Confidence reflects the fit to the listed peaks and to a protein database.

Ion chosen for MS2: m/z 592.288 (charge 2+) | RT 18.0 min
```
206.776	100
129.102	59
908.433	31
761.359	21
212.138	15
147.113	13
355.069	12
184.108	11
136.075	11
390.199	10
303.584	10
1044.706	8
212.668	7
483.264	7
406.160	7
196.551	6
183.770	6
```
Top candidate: M[+15.9949]KFEELNEK
Estimated confidence: confident
Could also be: n/a
Modified residues: oxidation on M1
Elemental formula: C51H82N12O18S
Intensity explained: 47%
Backbone bonds with an ion: 4 of 8
Protein match: TBP-interacting protein (PF0607, Q8U365)
Residues: 1-9
Neutral mass: 1182.561 Da
Fragment matches: y1 +K (147.113), y3 +NE (390.199), y6 +EEL (761.359), b7 (908.433), y1-H2O (129.102), b2-CH4SO (212.138), internal FEE (406.160)

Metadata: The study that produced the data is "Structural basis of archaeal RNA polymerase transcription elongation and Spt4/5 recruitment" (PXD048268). The sample was obtained from Pyrococcus furiosus. Structure-function study of archaeal RNA polymerase and Spt4/5 in Pyrococcus furiosus. Affinity purification-mass spectrometry compared His-tagged RNA polymerase (rpoD-tagged strain) pulldowns with a His-tag-only control strain to identify interacting proteins, four replicates each. Recorded for this sample: strain: HisOnly; material: His-tag affinity eluate from cell lysate; genotype: plasmid expressing 6xHis-tag only; treatment: pulldown bait: His-tag only (control); time: 12 hours growth; medium: half-strength SME with yeast extract, peptone, pyruvate; setting: 95 °C, anaerobic. The protease used was trypsin. Measured on Q Exactive HF.